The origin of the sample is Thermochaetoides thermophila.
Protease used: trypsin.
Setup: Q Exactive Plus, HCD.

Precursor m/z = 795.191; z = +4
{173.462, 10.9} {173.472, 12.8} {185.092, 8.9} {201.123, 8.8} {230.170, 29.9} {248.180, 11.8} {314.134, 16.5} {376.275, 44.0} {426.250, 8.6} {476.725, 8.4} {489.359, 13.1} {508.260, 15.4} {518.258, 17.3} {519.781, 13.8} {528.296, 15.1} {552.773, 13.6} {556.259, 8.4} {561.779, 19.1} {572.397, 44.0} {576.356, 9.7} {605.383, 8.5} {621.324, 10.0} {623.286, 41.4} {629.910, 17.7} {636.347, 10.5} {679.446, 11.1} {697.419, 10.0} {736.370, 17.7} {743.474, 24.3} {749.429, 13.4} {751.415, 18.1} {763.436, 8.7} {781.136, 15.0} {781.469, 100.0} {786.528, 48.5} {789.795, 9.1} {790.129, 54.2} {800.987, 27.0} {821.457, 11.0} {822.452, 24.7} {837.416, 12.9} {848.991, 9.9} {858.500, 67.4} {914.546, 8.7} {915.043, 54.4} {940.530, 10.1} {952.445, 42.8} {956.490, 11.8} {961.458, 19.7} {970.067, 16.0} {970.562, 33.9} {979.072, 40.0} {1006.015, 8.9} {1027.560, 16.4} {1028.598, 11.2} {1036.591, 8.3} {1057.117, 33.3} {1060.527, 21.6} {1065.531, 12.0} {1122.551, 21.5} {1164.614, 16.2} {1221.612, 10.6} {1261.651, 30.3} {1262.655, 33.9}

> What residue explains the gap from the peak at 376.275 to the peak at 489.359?
Here the gap is 113.084, a match for leucine or isoleucine (L/I) with its residue mass of 113.084.

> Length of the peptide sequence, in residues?
22 residues.

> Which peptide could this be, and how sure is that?
[+229.1629]-DYDLTDLGVQLDDQVDK[+229.1629]PSLIK[+229.1629]
How sure: 0.99

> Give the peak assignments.
185.092 (int. PS); 201.123 (int. SL); 230.170 (cleaved tag); 376.275 (y1); 489.359 (y2); 508.260 (b2); 572.397 (y6++); 623.286 (b3); 629.910 (y7++); 679.446 (y8++); 736.370 (b4); 743.474 (y9++); 786.528 (y5); 800.987 (y10++); 837.416 (b5); 858.500 (y11++); 915.043 (y12++); 952.445 (b6); 970.067 (y13-H2O++); 970.562 (y13-NH3++); 979.072 (y13++); 1028.598 (y14++); 1057.117 (y15++); 1065.531 (b7); 1122.551 (b8); 1221.612 (b9)

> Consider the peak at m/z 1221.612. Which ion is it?
The ion b9 accounts for m/z 1221.612: the first 9 residues (DYDLTDLGV), charge 1+.

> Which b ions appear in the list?
b2, b3, b4, b5, b6, b7, b8 and b9.

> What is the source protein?
cysteine--tRNA ligase (CTHT_0064250, G0SEM2, Chaetomium thermophilum), residues 782 to 803.

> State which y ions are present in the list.
y1, y2, y5, y6, y7, y8, y9, y10, y11, y12, y13, y14 and y15.